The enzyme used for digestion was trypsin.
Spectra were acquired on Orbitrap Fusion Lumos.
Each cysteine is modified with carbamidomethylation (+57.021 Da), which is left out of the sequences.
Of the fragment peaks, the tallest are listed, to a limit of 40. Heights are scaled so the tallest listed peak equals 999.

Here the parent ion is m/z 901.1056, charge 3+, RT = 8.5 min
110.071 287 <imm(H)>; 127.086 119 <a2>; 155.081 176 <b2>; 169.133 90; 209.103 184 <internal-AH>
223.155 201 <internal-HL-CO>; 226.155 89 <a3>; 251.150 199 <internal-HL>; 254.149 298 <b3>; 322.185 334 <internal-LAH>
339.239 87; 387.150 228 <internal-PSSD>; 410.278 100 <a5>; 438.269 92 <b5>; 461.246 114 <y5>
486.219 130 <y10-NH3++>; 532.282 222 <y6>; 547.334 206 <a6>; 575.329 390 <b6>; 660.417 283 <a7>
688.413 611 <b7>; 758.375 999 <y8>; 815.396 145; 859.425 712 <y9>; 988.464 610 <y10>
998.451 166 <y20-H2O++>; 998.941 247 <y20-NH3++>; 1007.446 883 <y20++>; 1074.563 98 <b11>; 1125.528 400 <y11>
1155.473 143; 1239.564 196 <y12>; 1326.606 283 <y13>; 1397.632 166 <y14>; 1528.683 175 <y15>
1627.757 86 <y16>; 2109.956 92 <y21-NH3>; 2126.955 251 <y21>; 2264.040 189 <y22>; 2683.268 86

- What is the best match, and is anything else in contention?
  GPVLAHLPSSDVMASNHETPEATGAGR
How sure: secure